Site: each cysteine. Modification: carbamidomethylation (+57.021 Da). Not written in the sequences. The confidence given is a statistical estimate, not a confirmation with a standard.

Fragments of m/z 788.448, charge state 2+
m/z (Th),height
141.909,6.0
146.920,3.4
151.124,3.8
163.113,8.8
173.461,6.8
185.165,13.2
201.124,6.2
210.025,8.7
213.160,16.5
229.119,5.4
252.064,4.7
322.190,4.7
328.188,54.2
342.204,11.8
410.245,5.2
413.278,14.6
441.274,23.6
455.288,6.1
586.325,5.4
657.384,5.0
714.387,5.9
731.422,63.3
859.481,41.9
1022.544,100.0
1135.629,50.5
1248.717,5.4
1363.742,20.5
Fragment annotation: [(322.190, "y2"), (731.422, "y6"), (859.481, "y7"), (1022.544, "y8"), (1135.629, "y9"), (1248.717, "y10"), (1363.742, "y11"), (213.160, "b2"), (328.188, "b3"), (441.274, "b4"), (185.165, "a2"), (413.278, "a4"), (201.124, "int. LD-CO"), (229.119, "int. LD"), (342.204, "int. LDI"), (455.288, "int. LDII")]
Ranking:
1) VLDIIYQPQAIFR: secure, 99%
Elemental formula: C75H118N18O19; Theoretical neutral mass: 1574.8821 Da; From protein: Notchless protein homolog 1 (NLE1, Q9NVX2); Residues: 87-99; Residues the ladder does not order: V1-L2, P8-I11, F12-R13

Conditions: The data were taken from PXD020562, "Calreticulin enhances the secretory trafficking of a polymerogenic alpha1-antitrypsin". Taxonomy: Homo sapiens. Protein cleavage by trypsin. Fragmentation used: HCD.